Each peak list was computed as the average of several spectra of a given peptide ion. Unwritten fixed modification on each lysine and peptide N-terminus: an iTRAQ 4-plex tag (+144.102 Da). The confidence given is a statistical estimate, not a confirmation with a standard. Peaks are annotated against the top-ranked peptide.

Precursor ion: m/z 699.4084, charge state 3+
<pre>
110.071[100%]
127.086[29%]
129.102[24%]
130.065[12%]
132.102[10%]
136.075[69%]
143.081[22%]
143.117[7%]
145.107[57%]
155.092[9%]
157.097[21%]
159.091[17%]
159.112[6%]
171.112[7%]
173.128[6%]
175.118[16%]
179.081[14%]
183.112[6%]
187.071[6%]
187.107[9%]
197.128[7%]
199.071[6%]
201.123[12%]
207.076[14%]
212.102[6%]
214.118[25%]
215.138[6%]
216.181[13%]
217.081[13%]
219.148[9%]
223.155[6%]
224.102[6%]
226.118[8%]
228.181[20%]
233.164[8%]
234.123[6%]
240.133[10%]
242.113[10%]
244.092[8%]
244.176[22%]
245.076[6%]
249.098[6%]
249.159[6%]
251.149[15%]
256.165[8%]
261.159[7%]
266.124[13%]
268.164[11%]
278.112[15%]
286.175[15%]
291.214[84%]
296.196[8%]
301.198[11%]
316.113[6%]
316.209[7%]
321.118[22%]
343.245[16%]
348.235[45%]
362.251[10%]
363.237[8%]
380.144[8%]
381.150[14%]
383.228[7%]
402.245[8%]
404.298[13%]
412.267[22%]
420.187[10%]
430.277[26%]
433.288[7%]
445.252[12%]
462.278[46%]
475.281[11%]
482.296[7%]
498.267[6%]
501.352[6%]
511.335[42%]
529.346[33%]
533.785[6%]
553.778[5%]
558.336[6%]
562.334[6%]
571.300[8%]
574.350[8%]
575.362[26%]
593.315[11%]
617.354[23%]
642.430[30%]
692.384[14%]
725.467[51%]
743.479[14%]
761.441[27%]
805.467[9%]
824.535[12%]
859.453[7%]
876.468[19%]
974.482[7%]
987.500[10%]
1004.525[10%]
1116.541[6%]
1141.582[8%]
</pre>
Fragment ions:
| m/z | ion |
|---|---|
| 291.21 | y1 +K |
| 348.24 | y2 +G |
| 462.28 | y3 +N |
| 575.36 | y4 +L |
| 761.44 | y5 +W |
| 876.47 | y6 +D |
| 1004.53 | y7 +Q |
| 1141.58 | y8 +H |
| 571.30 | y8(2+) |
| 244.18 | b1 +V |
| 343.25 | b2 +V |
| 430.28 | b3 +S |
| 529.35 | b4 +V |
| 642.43 | b5 +L |
| 743.48 | b6 +T |
| 445.25 | y3-NH3 |
| 558.34 | y4-NH3 |
| 987.50 | y7-NH3 |
| 412.27 | b3-H2O |
| 511.34 | b4-H2O |
| 725.47 | b6-H2O |
| 824.54 | b7-H2O |
| 216.18 | a1 |
| 501.35 | a4 |
| 159.11 | internal VS-CO |
| 173.13 | internal TV-CO |
| 183.11 | internal TV-H2O |
| 187.11 | internal VS |
| 197.13 | internal LT-H2O |
| 201.12 | internal TV |
| 215.14 | internal LT |
| 223.16 | internal LH-CO |
| 244.09 | internal QD |
| 251.15 | internal LH |
| 266.12 | internal HQ |
| 268.16 | internal VSV-H2O |
| 286.18 | internal VSV |
| 381.15 | internal HQD |
| 110.07 | immonium H |
| 159.09 | immonium W |
| 145.11 | cleaved tag |
Peptide matches:
1. VVSVLTVLHQDWLNGK: confident, 99%
Chemical formula: C91[13C]6H158N24[15N]2O25 | Monoisotopic mass: 2095.2033 Da

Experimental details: Sample: Plasmodium falciparum. Fragmentation: HCD.